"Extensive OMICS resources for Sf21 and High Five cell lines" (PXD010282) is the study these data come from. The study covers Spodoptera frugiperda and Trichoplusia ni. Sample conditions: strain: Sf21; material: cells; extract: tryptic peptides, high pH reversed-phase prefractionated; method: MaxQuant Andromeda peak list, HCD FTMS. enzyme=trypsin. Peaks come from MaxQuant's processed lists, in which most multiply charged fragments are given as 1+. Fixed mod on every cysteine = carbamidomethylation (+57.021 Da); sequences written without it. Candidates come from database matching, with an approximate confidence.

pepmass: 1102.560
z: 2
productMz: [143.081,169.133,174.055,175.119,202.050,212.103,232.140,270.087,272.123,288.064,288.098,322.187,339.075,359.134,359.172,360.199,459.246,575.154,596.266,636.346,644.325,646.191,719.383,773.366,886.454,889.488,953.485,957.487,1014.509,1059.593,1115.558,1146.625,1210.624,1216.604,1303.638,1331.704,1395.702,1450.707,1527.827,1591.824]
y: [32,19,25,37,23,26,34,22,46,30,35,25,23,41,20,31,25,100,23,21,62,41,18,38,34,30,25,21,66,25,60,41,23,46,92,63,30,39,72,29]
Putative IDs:
1. AAELNNPVGQSGLGIM(+15.99)YLQGR (prob. 0.99)
Modified residues: oxidation on M16; Chemical formula: C94H154N28O31S; Bonds covered: 10 of 20; Order not fixed by the main ion series: L4-N6, P7-V8, G9-Q10, S11-L13, G14-M16, Y17-L18
Fragment assignments: 143.08 (b2); 175.12 (y1); 232.14 (y2); 272.12 (b3); 360.20 (y3); 596.27 (b6-NH3); 636.35 (y5); 719.38 (y6-CH4SO); 889.49 (y8-CH4SO); 953.49 (y8); 1059.59 (y10-CH4SO); 1146.63 (y11-CH4SO); 1210.62 (y11); 1331.70 (y13-CH4SO); 1395.70 (y13); 1527.83 (y15-CH4SO); 1591.82 (y15)